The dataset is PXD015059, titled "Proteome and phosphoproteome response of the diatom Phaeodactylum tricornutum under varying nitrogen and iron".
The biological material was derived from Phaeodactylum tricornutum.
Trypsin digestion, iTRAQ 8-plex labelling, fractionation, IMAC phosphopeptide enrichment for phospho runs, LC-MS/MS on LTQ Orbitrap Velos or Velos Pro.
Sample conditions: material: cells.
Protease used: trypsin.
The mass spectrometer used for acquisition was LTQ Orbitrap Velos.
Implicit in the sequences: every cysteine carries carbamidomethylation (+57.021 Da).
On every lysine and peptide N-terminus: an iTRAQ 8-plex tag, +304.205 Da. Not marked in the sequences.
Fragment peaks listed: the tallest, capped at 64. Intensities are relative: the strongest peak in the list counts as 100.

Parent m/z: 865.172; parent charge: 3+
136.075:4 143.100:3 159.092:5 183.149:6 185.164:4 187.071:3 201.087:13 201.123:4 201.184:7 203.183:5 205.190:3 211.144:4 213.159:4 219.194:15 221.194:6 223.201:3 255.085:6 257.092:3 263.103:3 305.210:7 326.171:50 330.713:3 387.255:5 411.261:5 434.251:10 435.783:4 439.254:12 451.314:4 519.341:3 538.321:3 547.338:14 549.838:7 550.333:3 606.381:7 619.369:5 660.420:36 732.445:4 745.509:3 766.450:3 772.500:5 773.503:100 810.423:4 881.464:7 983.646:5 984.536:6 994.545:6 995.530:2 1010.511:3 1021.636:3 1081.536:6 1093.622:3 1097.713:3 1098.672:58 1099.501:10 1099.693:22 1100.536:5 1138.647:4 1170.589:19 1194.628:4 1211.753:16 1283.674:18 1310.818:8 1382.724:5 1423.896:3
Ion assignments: y6+ (984.536), y8+ +AD (1170.589), y9+ +I (1283.674), y10+ +V (1382.724), b1+ +E (434.251), b2+ +I (547.338), b3+ +L (660.420), b4+ +L (773.503), b6+ +PI (983.646), b7+ +D (1098.672), b8+ +I (1211.753), b9+ +V (1310.818), b10+ +I (1423.896), b13++ +ADK (1021.636), y2-H2O+ (201.087), y7-H2O+ (1081.536), a2+ (519.341), a4+ (745.509), int(LP-CO) (183.149), int(IV-CO) (185.164), int(AD) (187.071), int(LP) (211.144), int(IV) (213.159), int(FD) (263.103), int(PID) (326.171), int(LPID) (439.254), int(PIDIV) (538.321), int(ADK) (619.369), int(DKFD) (810.423), cleaved tag (305.210)
Match: EILLPIDIVIADKFDAEA
Posterior probability: 0.99
Elemental formula: C106[13C]14H197N25[15N]2O35 | Explained intensity: 70% | Bond coverage: 11 of 17 | Protein: Phosphoglycerate kinase (PGK1, Q9M7P7) | Position in protein: 303-320 | Cleavage: one end was not made by the enzyme